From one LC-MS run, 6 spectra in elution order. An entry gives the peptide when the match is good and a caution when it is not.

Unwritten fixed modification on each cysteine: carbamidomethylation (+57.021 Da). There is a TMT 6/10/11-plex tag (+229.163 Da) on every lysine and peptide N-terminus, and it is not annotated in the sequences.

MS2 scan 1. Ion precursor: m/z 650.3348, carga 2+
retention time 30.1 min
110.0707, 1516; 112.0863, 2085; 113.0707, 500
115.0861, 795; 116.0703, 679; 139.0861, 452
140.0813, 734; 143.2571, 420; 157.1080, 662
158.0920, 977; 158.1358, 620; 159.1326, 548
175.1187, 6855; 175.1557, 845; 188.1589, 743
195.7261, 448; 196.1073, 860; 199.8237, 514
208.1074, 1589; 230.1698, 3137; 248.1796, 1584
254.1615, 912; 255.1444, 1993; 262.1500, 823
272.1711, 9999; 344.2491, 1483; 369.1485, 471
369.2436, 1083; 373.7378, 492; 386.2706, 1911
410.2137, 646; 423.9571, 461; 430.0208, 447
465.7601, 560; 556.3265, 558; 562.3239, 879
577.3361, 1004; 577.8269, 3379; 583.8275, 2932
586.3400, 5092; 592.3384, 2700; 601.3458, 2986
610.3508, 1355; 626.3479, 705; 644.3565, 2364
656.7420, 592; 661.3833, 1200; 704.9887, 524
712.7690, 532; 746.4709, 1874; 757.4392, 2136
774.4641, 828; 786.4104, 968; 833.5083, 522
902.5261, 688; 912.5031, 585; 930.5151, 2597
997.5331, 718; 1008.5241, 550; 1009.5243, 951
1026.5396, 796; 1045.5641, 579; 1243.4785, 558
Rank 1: RSTSLSS[+79.9663]PR, probability 0.98
Modifications: phosphorylation on S7
Share of listed intensity explained: 48%
Ions assigned: 175.1187 y1, 272.1711 y2, 386.2706 b1, 661.3833 b4, 774.4641 b5, 157.1080 y1-H2O, 158.0920 y1-NH3, 254.1615 y2-H2O, 255.1444 y2-NH3, 644.3565 b4-NH3, 757.4392 b5-NH3, 930.5151 b7-H3PO4, 465.7601 b7-H3PO4²⁺, 746.4709 a5, 601.3458 precursor-H3PO4²⁺, 112.0863 Imm-R-NH3, 230.1698 tag ion

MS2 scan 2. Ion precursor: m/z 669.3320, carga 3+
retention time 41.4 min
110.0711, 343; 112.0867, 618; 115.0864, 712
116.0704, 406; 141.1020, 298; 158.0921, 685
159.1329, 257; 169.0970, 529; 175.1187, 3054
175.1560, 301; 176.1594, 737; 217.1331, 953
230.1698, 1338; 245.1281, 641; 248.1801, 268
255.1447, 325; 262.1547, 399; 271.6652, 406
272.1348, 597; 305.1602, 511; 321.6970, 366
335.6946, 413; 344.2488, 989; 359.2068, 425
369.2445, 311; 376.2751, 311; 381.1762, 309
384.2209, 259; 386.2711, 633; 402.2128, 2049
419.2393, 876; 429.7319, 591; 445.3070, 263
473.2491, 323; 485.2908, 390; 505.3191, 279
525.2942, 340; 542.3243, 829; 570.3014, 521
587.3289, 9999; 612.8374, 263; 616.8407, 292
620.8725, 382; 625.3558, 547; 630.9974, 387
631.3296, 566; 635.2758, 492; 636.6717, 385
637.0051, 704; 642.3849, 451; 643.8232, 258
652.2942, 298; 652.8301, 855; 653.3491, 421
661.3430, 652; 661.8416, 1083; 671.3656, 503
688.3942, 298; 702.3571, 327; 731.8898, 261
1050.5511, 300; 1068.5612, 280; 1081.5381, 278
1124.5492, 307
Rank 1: RSS[+79.9663]QPPADRDPAPFR, probability 0.65; alternatively RS[+79.9663]SQPPADRDPAPFR, probability 0.35
Ions assigned, taking the likeliest candidate: 175.1187 y1, 419.2393 y3, 587.3289 y5, 702.3571 y6, 429.7319 y7²⁺, 386.2711 b1, 158.0921 y1-NH3, 305.1602 y2-NH3, 402.2128 y3-NH3, 473.2491 y4-NH3, 570.3014 y5-NH3, 1124.5492 y10-NH3, 542.3243 b3-H3PO4, 271.6652 b3-H3PO4²⁺, 335.6946 b4-H3PO4²⁺, 384.2209 b5-H3PO4²⁺, 1050.5511 b8-H3PO4, 661.3430 b10-H3PO4²⁺, 445.3070 a2, 636.6717 precursor-H3PO4³⁺, 141.1020 PA-CO internal, 169.0970 PA internal, 217.1331 PF-CO internal, 245.1281 PF internal, 272.1348 DR internal, 381.1762 PPAD internal, 112.0867 Imm-R-NH3, 230.1698 tag ion, 637.0051 precursor-H3PO4³⁺+i

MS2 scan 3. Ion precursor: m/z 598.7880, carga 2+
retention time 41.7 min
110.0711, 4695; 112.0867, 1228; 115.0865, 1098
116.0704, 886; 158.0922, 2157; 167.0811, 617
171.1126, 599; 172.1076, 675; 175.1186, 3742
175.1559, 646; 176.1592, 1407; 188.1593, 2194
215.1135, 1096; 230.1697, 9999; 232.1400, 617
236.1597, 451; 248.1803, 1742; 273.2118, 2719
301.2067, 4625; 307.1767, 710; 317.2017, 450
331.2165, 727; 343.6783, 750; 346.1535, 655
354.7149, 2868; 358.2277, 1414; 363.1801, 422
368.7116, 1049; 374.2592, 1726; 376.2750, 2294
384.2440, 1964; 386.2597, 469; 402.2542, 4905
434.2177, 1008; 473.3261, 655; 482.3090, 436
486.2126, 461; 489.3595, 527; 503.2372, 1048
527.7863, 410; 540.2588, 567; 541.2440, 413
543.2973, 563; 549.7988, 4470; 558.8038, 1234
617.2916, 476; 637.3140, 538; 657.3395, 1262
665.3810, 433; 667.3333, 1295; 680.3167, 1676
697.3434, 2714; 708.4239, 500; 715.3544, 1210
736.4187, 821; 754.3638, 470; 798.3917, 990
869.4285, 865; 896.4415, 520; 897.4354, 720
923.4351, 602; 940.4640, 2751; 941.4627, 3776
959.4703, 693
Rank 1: ATPPS[+79.9663]AMGR, probability 0.95
Modifications: phosphorylation on S5
Share of listed intensity explained: 49%
Ions assigned: 175.1186 y1, 232.1400 y2, 363.1801 y3, 434.2177 y4, 301.2067 b1, 402.2542 b2, 158.0922 y1-NH3, 215.1135 y2-NH3, 346.1535 y3-NH3, 503.2372 y5-H3PO4, 697.3434 y7-H3PO4, 798.3917 y8-H3PO4, 384.2440 b2-H2O, 665.3810 b5-H3PO4, 736.4187 b6-H3PO4, 273.2118 a1, 374.2592 a2, 549.7988 precursor-H3PO4²⁺, 112.0867 Imm-R-NH3, 230.1697 tag ion

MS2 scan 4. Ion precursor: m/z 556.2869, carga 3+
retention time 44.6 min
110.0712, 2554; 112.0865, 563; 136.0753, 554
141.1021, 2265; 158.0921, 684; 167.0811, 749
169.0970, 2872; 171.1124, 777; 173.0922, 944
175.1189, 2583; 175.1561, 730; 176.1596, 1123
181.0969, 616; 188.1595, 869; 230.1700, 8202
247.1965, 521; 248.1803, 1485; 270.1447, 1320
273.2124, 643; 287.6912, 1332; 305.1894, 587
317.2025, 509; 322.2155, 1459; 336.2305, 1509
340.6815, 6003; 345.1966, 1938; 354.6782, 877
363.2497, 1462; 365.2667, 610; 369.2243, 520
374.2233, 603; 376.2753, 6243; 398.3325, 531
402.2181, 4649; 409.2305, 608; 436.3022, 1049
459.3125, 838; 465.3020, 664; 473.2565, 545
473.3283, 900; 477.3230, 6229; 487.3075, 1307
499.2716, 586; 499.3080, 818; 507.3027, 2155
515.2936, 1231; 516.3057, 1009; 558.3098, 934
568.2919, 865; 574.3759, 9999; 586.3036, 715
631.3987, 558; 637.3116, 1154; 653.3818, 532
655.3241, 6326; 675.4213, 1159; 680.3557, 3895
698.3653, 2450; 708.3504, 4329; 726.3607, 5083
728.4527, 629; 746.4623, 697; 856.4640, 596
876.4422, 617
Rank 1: DGPSS[+79.9663]APATPTK, probability 0.95; alternatively DGPS[+79.9663]SAPATPTK, probability 0.05
Modifications: phosphorylation on S5
Share of listed intensity explained: 55%
Ions assigned, taking the likeliest candidate: 376.2753 y1, 477.3230 y2, 574.3759 y3, 287.6912 y3²⁺, 675.4213 y4, 746.4623 y5, 345.1966 b1, 402.2181 b2, 499.2716 b3, 586.3036 b4, 459.3125 y2-H2O, 728.4527 y5-H2O, 568.2919 b4-H2O, 655.3241 b5-H3PO4, 726.3607 b6-H3PO4, 317.2025 a1, 374.2233 a2, 558.3098 a4, 141.1021 AP-CO internal, 169.0970 AP internal, 173.0922 AT internal, 270.1447 PAT internal, 230.1700 tag ion

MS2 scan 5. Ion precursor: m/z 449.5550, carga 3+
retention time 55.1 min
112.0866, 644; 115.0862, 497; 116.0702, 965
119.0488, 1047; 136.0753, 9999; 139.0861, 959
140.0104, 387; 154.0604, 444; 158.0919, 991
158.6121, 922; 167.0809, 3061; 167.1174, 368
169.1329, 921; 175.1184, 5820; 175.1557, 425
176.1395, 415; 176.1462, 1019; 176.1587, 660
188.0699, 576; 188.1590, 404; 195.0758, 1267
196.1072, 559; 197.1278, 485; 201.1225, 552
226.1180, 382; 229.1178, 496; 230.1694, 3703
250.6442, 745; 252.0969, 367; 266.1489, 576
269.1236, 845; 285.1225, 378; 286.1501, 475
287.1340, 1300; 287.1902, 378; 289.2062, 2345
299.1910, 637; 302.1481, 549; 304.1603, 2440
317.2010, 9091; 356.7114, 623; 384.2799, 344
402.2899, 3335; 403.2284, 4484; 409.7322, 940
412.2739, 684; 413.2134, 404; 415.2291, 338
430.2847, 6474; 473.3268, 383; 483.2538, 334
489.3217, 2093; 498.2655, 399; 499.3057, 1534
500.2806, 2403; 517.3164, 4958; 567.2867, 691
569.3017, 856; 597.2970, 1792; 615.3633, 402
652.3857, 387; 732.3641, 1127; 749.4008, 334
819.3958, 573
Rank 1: SLSYS[+79.9663]PVER, probability 0.99
Modifications: phosphorylation on S5
Share of listed intensity explained: 74%
Ions assigned: 175.1184 y1, 304.1603 y2, 403.2284 y3, 500.2806 y4, 250.6442 y4²⁺, 317.2010 b1, 430.2847 b2, 517.3164 b3, 158.0919 y1-NH3, 286.1501 y2-H2O, 287.1340 y2-NH3, 483.2538 y4-NH3, 569.3017 y5-H3PO4, 732.3641 y6-H3PO4, 819.3958 y7-H3PO4, 412.2739 b2-H2O, 499.3057 b3-H2O, 749.4008 b5-H3PO4, 289.2062 a1, 402.2899 a2, 489.3217 a3, 169.1329 PV-CO internal, 197.1278 PV internal, 201.1225 LS internal, 229.1178 VE internal, 112.0866 Imm-R-NH3, 136.0753 Imm-Y, 230.1694 tag ion

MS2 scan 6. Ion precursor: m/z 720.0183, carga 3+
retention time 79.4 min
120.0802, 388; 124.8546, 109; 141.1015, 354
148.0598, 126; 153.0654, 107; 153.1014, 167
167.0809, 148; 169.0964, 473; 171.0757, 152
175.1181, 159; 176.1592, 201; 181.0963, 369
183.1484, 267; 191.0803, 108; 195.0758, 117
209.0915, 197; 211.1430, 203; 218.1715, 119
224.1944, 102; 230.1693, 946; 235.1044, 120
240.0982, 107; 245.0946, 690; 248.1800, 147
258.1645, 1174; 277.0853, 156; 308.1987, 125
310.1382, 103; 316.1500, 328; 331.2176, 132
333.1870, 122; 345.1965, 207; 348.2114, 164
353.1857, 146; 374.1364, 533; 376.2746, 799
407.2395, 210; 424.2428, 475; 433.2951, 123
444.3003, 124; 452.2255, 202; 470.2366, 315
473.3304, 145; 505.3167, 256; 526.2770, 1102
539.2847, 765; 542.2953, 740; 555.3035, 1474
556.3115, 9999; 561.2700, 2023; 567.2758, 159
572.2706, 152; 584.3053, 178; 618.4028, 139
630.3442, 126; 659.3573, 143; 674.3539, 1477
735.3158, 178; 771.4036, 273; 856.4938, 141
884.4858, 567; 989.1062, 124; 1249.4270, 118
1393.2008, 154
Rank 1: DTDIPLLNTQEPM[+15.9949]EPAE, probability 0.90
Modifications: oxidation on M13
Share of listed intensity explained: 19%
Ions assigned: 148.0598 y1, 316.1500 y3, 345.1965 b1, 561.2700 b3, 674.3539 b4, 771.4036 b5, 884.4858 b6, 856.4938 a6, 230.1693 tag ion

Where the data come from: Source species: Homo sapiens. Sample details: strain: KKU-100; material: biliary tract cancer cells; extract: IMAC phosphopeptide enrichment. Enzymatic digestion was performed using trypsin. Data were collected on Q Exactive.